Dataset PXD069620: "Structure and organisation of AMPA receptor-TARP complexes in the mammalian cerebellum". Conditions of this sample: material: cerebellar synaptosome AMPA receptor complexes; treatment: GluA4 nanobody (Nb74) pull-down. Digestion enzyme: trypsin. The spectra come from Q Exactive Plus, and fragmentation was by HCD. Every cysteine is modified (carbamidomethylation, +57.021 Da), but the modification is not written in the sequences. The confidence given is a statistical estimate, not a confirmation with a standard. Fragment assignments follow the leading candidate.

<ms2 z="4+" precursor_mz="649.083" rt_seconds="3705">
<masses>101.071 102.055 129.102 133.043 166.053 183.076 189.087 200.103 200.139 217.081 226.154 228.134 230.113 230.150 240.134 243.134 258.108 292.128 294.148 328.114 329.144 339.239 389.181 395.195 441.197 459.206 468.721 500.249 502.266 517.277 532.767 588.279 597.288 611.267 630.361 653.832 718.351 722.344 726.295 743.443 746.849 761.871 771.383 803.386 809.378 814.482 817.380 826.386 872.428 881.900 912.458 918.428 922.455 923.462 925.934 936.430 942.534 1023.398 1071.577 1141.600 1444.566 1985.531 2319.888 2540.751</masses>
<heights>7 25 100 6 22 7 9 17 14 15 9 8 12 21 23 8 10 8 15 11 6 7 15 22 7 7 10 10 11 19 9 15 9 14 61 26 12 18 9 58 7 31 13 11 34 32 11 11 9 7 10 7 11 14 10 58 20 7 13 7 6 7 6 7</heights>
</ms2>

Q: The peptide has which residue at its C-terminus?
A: Methionine, written M.

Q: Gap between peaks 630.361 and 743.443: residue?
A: The residue mass of leucine or isoleucine (L/I) is 113.084, which matches the gap of 113.082.

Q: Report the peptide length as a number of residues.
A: A total of 22 residues.

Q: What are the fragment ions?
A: {"166.05": "y1", "294.15": "y2", "395.20": "y3", "611.27": "y5", "726.30": "y6", "936.43": "y8", "468.72": "y8++", "532.77": "y9++", "597.29": "y10++", "653.83": "y11++", "718.35": "y12++", "761.87": "y13++", "826.39": "y14++", "925.93": "y16++", "226.15": "b2", "517.28": "b4", "630.36": "b5", "743.44": "b6", "814.48": "b7", "942.53": "b8", "1071.58": "b9", "230.15": "y2-CH4SO", "872.43": "y8-CH4SO", "918.43": "y8-H2O", "588.28": "y10-H2O++", "817.38": "y14-H2O++", "881.90": "y15-NH3++", "500.25": "b4-NH3", "1141.60": "b10-NH3", "189.09": "internal-ES-CO", "200.10": "internal-AQ", "217.08": "internal-ES", "230.11": "internal-QE-CO", "243.13": "internal-EI", "258.11": "internal-QE", "292.13": "internal-YQ", "329.14": "internal-AQE", "339.24": "internal-KPI", "389.18": "internal-PYQ", "459.21": "internal-ESEI", "502.27": "internal-PYQL", "101.07": "imm(Q)", "102.06": "imm(E)"}

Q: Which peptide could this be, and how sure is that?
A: KPYQLIAQESEIEKPIDSETKM[Oxidation], probability 99%

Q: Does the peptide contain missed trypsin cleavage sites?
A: 1; cleavage was missed after K21.

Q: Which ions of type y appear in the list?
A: y1, y2, y3, y5, y6, y8, y9, y10, y11, y12, y13, y14 and y16.